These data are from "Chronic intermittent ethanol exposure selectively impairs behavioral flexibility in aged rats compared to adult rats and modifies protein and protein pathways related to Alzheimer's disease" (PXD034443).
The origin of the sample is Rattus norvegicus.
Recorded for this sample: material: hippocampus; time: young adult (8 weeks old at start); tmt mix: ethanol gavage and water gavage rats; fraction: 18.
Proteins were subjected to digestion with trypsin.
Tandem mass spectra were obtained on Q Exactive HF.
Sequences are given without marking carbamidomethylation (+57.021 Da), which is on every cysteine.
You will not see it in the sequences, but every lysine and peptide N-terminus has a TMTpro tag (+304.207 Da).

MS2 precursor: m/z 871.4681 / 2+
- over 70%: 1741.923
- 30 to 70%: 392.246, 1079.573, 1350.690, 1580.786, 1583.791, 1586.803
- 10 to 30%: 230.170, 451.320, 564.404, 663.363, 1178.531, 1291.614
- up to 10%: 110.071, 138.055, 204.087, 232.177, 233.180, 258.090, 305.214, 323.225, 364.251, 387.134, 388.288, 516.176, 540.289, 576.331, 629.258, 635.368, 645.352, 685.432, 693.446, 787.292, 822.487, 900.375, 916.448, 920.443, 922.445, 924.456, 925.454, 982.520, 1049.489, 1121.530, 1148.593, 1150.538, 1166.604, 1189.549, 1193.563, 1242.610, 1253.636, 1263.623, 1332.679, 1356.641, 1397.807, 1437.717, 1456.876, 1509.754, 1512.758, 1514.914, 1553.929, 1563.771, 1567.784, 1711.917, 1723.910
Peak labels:
- 258.090: internal PC
- 305.214: tag ion
- 364.251: a1
- 387.134: internal PCE
- 392.246: b1
- 451.320: y1
- 516.176: internal PCEE
- 540.289: y6++
- 564.404: y2
- 576.331: b3
- 629.258: internal PCEEI
- 635.368: a4
- 645.352: b4-H2O
- 663.363: b4
- 693.446: y3
- 822.487: y4
- 920.443: b6
- 982.520: y5
- 1049.489: b7
- 1079.573: y6
- 1148.593: y7-H2O
- 1150.538: a8
- 1166.604: y7
- 1178.531: b8
- 1253.636: y8
- 1263.623: a9
- 1291.614: b9
- 1332.679: y9-H2O
- 1350.690: y9
- 1741.923: prec
Interpretation: SPSSPCEEIK
ID confidence: confident
Mods: only the fixed ones
Chemical formula: C62[13C]14H126N14[15N]4O25S
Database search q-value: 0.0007
Species: Rattus norvegicus
Neutral mass: 1740.922 Da
Specificity: one end was not made by the enzyme